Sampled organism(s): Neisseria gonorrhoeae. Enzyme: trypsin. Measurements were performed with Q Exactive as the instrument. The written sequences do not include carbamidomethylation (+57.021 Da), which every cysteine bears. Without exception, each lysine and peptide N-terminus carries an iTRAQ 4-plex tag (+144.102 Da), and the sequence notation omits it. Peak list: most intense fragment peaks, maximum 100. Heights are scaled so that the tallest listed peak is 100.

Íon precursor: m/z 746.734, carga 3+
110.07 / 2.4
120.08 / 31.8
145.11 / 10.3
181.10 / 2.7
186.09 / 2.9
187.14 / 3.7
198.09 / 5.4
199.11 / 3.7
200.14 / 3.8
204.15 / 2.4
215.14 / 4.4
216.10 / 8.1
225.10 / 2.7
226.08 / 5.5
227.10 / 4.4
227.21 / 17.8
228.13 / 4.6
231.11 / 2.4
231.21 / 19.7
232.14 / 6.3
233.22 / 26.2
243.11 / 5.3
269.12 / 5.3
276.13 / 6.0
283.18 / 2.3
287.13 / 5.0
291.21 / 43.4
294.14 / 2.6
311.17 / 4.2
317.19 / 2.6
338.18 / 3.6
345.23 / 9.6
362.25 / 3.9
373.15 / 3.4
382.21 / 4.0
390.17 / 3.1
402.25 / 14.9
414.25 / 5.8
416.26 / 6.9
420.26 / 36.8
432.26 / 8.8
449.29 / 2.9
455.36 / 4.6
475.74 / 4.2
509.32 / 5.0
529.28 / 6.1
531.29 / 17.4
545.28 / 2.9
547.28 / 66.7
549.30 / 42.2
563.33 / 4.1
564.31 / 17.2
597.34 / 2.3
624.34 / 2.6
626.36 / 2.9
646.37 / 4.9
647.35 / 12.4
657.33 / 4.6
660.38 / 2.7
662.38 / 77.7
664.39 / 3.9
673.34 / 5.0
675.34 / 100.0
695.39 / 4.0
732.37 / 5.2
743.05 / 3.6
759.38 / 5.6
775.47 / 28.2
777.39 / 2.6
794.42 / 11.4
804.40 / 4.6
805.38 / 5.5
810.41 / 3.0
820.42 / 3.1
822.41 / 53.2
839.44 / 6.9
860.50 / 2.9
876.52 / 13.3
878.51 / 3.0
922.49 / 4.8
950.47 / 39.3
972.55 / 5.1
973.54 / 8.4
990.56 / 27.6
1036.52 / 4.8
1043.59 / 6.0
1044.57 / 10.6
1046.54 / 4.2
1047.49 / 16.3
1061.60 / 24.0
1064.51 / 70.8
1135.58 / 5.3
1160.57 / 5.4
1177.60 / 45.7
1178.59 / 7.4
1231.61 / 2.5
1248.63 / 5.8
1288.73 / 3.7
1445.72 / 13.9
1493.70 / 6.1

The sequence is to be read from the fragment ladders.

The neutral mass is 2237.180 Da for the 3+ precursor at m/z 746.734.

y series, read from the C-terminus, beginning at water plus a proton (19.018):
y1 291.21: +272.19 = K(+144.10)
y2 420.26: +129.05 = E
y3 549.30: +129.04 = E
y4 662.38: +113.08 = L/I
y5 775.47: +113.09 = L/I
y6 876.52: +101.05 = T
y7 990.56: +114.04 = N
y8 1061.60: +71.04 = A
y10 1288.73: +227.13 = tentatively A + R, or L/I + N, or Q + V, order unknown
From the last y ion up to MH+: 949.46 = an unread stretch

We read the b series from the N-terminus, starting from a proton (1.007):
b1 232.14: +231.13 = S with the terminal +144.10
b2 345.23: +113.09 = L/I
b3 432.26: +87.03 = S
b4 547.28: +115.02 = D
b5 675.34: +128.06 = Q
b6 822.41: +147.07 = F
b7 950.47: +128.06 = Q
b8 1064.51: +114.04 = N
b9 1177.60: +113.09 = L/I
b10 1248.63: +71.03 = A

Peptide: SLSDQFQNLANTILEEK | calculated mass: 2237.178 Da. The mass differences alone cannot distinguish L from I.

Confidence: 99%
Identified fragments:
675.34: b5+
662.38: y4+
1064.51: b8+
547.28: b4+
822.41: b6+
1177.60: b9+
291.21: y1+
549.30: y3+
950.47: b7+
420.26: y2+
120.08: imm. F
775.47: y5+
990.56: y7+
1061.60: y8+
531.29: y3-H2O+
1047.49: b8-NH3+
402.25: y2-H2O+
1445.72: b12-H2O+
876.52: y6+
647.35: a5+
794.42: a6+
1044.57: y8-NH3+
145.11: whole tag
345.23: b2+
432.26: b3+
973.54: y7-NH3+
216.10: internal NT
232.14: b1+
529.28: b4-H2O+
1043.59: y8-H2O+
276.13: internal QF
1248.63: b10+
414.25: b3-H2O+
805.38: b6-NH3+
1160.57: b9-NH3+
198.09: internal NT-H2O
243.11: internal QN
269.12: internal ANT-H2O
972.55: y7-H2O+
287.13: internal ANT
1036.52: a8+
657.33: b5-H2O+
804.40: b6-H2O+
228.13: internal NL
215.14: internal TI
200.14: internal NL-CO
1288.73: y10+
187.14: internal TI-CO
390.17: internal FQN
186.09: internal AN
1231.61: b10-NH3+
204.15: a1+
Further peaks fit a co-eluting peptide: TAVFTITLNNVSEPTLPEVDADFAK, 4+, precursor 745.90. Ions: b2+ 317.19, y2+ 362.25, b3+ 416.26, y3+ 509.32, b4+ 563.33, y4+ 624.34, y6+ 810.41, b7+ 878.51, y9+ 1135.58